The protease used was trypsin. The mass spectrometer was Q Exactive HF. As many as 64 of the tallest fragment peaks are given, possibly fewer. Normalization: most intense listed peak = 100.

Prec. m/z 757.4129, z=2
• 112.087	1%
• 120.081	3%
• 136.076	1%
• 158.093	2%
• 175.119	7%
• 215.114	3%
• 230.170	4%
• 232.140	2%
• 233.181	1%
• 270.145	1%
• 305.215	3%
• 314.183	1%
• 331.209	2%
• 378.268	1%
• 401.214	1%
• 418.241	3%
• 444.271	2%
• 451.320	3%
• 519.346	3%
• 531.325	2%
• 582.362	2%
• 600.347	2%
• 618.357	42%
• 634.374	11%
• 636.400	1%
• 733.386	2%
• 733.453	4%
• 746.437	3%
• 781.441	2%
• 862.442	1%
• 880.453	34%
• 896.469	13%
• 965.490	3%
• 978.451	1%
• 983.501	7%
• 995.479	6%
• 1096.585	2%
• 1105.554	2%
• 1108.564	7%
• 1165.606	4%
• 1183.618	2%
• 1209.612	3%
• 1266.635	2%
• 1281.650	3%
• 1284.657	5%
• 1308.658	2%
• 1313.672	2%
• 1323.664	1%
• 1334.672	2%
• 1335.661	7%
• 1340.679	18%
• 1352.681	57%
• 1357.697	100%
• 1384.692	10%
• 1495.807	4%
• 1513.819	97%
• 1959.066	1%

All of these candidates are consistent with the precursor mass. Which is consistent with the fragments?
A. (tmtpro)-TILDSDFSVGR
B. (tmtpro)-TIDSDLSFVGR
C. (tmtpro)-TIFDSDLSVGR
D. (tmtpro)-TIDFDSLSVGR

Answer: D
The number of matched b and y ions is 9 for A, 9 for B, 13 for C and 17 for D.

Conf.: almost certain, 99%
Annotation:
1513.819: precursor
618.357: y6
880.453: y8
896.469: b5
634.374: b3
175.119: y1
1108.564: y10
983.501: b6
995.479: y9
1165.606: b8-H2O
965.490: b6-H2O
305.215: cleaved tag
120.081: imm(F)
215.114: y2-NH3
418.241: y4
519.346: b2
158.093: y1-NH3
1183.618: b8
232.140: y2
781.441: b4
733.386: y7
600.347: y6-H2O
531.325: y5
331.209: y3
1096.585: b7
314.183: y3-NH3
112.087: imm(R-NH3)
401.214: y4-NH3
378.268: a1
978.451: y9-NH3
862.442: y8-H2O